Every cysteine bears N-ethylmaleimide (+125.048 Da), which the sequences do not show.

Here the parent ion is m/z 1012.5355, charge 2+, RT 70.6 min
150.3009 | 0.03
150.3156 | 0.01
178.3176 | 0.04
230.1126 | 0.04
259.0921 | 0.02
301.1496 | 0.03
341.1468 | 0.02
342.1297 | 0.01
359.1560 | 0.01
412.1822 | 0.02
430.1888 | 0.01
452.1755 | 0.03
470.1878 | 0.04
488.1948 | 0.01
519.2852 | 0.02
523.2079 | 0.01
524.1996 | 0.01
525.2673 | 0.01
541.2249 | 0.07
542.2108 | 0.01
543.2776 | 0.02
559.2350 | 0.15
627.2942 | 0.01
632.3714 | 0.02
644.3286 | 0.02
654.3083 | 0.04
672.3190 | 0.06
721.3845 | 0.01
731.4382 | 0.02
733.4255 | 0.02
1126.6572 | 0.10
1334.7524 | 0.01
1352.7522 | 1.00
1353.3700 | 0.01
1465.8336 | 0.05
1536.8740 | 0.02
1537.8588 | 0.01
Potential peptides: {"EETQAIPEPNAIVIGTVSR": "good"}
Modified residues: none
Chemical formula: C87H146N24O31
Calculated monoisotopic mass: 2023.0586 Da
Precursor error: -1.1 ppm
Intensity explained: 89%
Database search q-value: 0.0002
Observed mass: 2023.056 Da
Order not fixed by the main ion series: T3-Q4, P7-E8, P9-I12, G15-R19
Fragment ions:
230.1126  int. TQ
259.0921  b2
301.1496  int. TQA
341.1468  int. EPN
342.1297  b3-H2O
359.1560  int. ETQ
412.1822  int. EPNA
470.1878  b4-H2O
488.1948  b4
519.2852  y5
541.2249  b5-H2O
542.2108  b5-NH3
559.2350  b5
632.3714  y6
644.3286  a6
654.3083  b6-H2O
672.3190  b6
731.4382  y7
733.4255  y14²⁺
1126.6572  y11
1334.7524  y13-H2O
1352.7522  y13
1465.8336  y14
1536.8740  y15

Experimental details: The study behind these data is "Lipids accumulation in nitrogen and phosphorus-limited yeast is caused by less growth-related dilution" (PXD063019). Species in the dataset: Yarrowia lipolytica and Rhodotorula toruloides. Experimental condition: strain: IFO0880; material: cells; method: label-free data-dependent acquisition, Orbitrap Fusion Lumos. The proteins underwent trypsin digestion. Note that fragmentation was by HCD.